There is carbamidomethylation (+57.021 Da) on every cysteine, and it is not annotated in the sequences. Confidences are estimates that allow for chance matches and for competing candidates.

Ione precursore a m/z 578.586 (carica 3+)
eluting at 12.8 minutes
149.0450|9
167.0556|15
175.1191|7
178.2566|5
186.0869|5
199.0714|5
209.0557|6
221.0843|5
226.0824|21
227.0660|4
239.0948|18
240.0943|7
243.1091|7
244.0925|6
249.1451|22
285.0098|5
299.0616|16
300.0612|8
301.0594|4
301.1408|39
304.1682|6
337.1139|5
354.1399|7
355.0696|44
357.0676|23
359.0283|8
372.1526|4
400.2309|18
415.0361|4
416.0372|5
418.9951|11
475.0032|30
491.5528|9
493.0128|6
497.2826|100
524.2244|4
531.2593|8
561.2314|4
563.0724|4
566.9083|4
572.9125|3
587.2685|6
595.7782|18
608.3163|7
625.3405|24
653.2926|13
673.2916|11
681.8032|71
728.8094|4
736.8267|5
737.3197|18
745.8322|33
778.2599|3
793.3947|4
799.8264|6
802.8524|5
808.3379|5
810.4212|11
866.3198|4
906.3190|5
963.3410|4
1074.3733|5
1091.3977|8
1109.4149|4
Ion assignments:
175.1191	y(1)
400.2309	y(3)
497.2826	y(4)
249.1451	y(4)^2
625.3405	y(5)
810.4212	y(7)
595.7782	y(10)^2
653.2926	y(11)^2
681.8032	y(12)^2
745.8322	y(13)^2
802.8524	y(14)^2
244.0925	b(2)
372.1526	b(3)
1109.4149	b(10)
608.3163	y(5)-NH3
793.3947	y(7)-NH3
587.2685	y(10)-NH3^2
673.2916	y(12)-NH3^2
736.8267	y(13)-H2O^2
737.3197	y(13)-NH3^2
226.0824	b(2)-H2O
227.0660	b(2)-NH3
354.1399	b(3)-H2O
778.2599	b(7)-H2O
906.3190	b(8)-H2O
963.3410	b(9)-H2O
1091.3977	b(10)-H2O
572.9125	precursor-NH3^3
186.0869	internal-QG
243.1091	internal-NQ
Best hit: ENQGDETQGQQPPQR with a sodium ion in place of a proton (+21.982 Da) (unlocalised) - probable, 90%
Source protein: Y-box-binding protein 1 (Ybx1, P62960) | Protein's organism: Mus musculus

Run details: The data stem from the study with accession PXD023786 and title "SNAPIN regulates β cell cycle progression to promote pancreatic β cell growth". The sample derives from Mus musculus. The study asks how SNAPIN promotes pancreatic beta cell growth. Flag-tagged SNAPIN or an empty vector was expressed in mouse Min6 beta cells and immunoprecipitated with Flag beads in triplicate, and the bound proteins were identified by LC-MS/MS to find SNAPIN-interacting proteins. Experimental condition: strain: Min6; material: pancreatic beta cell line cells; treatment: anti-Flag pull-down; extract: Flag immunoprecipitation eluate. Protease for the digest: trypsin. Instrument = Orbitrap Fusion Lumos; fragmentation = HCD.